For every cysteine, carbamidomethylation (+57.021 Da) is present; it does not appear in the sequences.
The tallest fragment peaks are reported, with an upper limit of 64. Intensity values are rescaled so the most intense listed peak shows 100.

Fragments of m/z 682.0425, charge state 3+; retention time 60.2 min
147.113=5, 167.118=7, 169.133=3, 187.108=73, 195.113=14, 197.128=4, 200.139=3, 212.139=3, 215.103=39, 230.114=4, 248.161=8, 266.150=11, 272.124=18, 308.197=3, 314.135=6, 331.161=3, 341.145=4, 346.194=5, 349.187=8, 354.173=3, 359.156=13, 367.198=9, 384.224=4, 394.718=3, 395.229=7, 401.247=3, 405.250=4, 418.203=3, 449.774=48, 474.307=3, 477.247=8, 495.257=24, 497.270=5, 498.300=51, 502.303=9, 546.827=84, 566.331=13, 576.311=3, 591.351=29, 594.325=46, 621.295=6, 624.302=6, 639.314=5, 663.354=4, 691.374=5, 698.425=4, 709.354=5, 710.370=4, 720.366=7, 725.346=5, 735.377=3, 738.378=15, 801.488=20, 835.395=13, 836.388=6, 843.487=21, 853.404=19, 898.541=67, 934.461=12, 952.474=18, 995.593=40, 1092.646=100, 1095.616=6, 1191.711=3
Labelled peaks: 147.113 -> y1, 248.161 -> y2, 395.229 -> y3, 591.351 -> y5, 801.488 -> y7, 401.247 -> y7++, 898.541 -> y8, 449.774 -> y8++, 995.593 -> y9, 498.300 -> y9++, 1092.646 -> y10, 546.827 -> y10++, 1191.711 -> y11, 843.487 -> y16++, 215.103 -> b2, 272.124 -> b3, 359.156 -> b4, 624.302 -> b7, 725.346 -> b8, 853.404 -> b9, 952.474 -> b10, 341.145 -> b4-H2O, 835.395 -> b9-H2O, 934.461 -> b10-H2O, 187.108 -> a2, 331.161 -> a4, 167.118 -> int PP-CO, 169.133 -> int VP-CO, 195.113 -> int PP, 197.128 -> int VP, 230.114 -> int TQ, 266.150 -> int PPA, 308.197 -> int PPI, 367.198 -> int PPAT, 405.250 -> int PPPI, 495.257 -> int PPATQ, 497.270 -> int PATQV, 502.303 -> int PPPPI, 594.325 -> int PPATQV, 836.388 -> b9-H2O iso1
Proposed sequence: DVGSPPATQVPPPPIPVFTK
Probability correct: 99%
Monoisotopic mass: 2043.1041 Da
Mass error: +0.8 ppm
Matched intensity: 87%
Cleavages seen: 14 of 19
Taxon: Photorhabdus laumondii
Neutral mass: 2043.106 Da

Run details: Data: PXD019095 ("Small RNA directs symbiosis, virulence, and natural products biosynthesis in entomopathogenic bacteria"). Taxonomy: Photorhabdus laumondii. Protease used: trypsin. Instrument = Q Exactive.